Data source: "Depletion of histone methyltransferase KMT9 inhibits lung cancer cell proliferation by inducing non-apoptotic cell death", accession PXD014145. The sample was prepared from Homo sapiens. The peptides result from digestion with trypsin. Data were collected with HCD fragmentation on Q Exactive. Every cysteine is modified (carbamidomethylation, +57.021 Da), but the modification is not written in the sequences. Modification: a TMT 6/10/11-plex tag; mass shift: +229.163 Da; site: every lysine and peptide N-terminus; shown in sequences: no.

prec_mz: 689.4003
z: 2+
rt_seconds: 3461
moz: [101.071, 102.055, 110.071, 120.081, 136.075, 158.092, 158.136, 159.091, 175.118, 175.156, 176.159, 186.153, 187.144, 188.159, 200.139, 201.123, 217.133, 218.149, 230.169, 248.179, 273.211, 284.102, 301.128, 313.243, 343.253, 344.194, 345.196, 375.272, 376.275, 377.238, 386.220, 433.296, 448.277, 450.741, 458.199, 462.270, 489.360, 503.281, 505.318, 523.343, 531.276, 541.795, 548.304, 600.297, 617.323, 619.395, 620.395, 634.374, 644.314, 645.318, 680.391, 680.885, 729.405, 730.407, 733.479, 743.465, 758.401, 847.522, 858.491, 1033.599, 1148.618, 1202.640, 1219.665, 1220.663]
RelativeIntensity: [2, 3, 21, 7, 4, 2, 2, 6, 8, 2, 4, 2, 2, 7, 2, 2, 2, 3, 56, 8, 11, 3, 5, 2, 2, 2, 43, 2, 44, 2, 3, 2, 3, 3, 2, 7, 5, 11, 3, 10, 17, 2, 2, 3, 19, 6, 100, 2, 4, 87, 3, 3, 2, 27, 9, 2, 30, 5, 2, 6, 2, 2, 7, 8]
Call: DWNIPFK
Confidence: firm
Backbone bonds with an ion: 6 of 6 | Protein match: MKI67 FHA domain-interacting nucleolar phosphoprotein (NIFK, Q9BYG3) | Taxon: Homo sapiens | Observed mass: 1376.786 Da
Explained peaks: imm F 120.081, imm W 159.091, whole tag 230.169, internal WN 301.128, b1 345.196, y1 376.275, a2 503.281, y2 523.343, b2 531.276, a3 617.323, y3 620.395, b3 645.318, precursor-H2O++ 680.391, precursor-NH3++ 680.885, a4 730.407, y4 733.479, b4 758.401, y5 847.522, y6 1033.599